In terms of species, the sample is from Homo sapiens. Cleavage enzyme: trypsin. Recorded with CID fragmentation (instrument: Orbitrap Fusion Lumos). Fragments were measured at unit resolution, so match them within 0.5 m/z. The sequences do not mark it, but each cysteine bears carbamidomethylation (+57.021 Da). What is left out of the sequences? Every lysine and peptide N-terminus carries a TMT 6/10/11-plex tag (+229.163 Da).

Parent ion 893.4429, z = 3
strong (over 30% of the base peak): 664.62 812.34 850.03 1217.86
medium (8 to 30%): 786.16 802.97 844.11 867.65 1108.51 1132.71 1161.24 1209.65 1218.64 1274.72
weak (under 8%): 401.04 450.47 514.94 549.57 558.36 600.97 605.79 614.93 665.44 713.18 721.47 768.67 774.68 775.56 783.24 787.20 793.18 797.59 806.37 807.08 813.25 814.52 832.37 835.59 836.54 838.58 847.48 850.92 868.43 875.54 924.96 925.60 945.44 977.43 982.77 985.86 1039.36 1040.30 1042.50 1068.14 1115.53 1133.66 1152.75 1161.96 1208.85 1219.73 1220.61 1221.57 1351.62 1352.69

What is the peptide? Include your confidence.
#1 FAHTNVESLVNEYDDNGEGIIL (almost certain)

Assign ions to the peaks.
1217.86 -> b20++ | 812.34 -> y8-H2O+ or b20+++ | 664.62 -> b10++ | 786.16 -> b12++ | 1161.24 -> b19++ | 1132.71 -> b18++ | 867.65 -> b13++ | 1108.51 -> y10+ | 721.47 -> b11++ | 614.93 -> b9++ | 558.36 -> b8++ | 1068.14 -> b17++ | 1351.62 -> y12+ | 514.94 -> b7++ | 924.96 -> b14++ | 1352.69 -> y12+ M+1 | 945.44 -> y9+ | 1115.53 -> b8+

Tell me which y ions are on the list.
y9, y10 and y12.

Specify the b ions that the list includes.
b7, b8, b9, b10, b11, b12, b13, b14, b17, b18, b19 and b20.